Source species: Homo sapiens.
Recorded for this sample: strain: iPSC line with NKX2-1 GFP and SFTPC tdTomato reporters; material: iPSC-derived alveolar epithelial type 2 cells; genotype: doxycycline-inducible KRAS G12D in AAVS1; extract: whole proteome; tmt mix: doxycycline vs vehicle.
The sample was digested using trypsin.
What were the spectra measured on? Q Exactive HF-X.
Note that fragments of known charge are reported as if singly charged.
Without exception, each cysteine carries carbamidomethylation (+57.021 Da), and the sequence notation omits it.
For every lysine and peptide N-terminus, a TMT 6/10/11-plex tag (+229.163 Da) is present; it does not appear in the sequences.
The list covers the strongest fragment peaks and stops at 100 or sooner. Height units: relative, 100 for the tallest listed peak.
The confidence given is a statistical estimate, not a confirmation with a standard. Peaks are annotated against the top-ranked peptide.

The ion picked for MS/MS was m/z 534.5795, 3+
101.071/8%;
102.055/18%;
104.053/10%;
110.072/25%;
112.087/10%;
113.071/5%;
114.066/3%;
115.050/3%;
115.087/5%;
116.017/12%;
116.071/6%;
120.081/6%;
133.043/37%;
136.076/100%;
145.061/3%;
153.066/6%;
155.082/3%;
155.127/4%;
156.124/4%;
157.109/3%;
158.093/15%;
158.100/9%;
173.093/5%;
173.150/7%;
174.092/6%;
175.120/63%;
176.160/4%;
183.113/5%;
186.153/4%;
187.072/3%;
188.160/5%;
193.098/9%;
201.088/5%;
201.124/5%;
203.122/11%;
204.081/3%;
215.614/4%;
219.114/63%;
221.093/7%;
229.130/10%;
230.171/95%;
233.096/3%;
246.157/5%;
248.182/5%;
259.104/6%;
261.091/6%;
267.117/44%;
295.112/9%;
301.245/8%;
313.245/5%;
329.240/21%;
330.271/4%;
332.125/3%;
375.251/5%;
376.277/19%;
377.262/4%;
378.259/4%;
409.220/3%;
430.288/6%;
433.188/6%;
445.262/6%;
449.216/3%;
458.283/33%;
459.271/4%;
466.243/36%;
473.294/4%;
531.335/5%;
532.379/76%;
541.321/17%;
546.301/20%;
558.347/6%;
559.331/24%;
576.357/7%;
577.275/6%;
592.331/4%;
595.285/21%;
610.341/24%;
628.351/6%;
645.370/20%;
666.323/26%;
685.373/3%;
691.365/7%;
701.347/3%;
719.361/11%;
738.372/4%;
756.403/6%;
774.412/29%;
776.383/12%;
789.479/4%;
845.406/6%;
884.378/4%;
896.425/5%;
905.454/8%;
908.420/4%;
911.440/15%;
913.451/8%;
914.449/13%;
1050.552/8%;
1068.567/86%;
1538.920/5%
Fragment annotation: y1 +R at 175.120 | y2 +A at 246.157 | y3 +Y at 409.220 | y4 +G at 466.243 | y5 +E at 595.285 | y6 +A at 666.323 | b1 +V at 329.240 | b2 +E at 458.283 | b3 +T at 559.331 | b4 +C at 719.361 | b5 +G at 776.383 | y1-H2O at 157.109 | y1-NH3 at 158.093 | y2-NH3 at 229.130 | y4-NH3 at 449.216 | y5-H2O at 577.275 | y8-H2O^2+ at 433.188 | b3-H2O at 541.321 | b4-H2O at 701.347 | a1 at 301.245 | a2 at 430.288 | a3 at 531.335 | a4 at 691.365 | immonium E at 102.055 | immonium R-NH3 at 112.087 | immonium C(cam) at 133.043 | immonium Y at 136.076 | tag ion at 230.171
Sequences that fit: {"VETCGCAEGYAR": "99%"}
Mods: only the fixed ones
Monoisotopic mass: 1600.7177 Da
Explained intensity: 44%
Cleavages seen: 11 of 11
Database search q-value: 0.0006
Protein: Vacuolar protein sorting-associated protein 26C (VPS26C, O14972)
Organism: Homo sapiens
Residues whose order the peaks leave open: none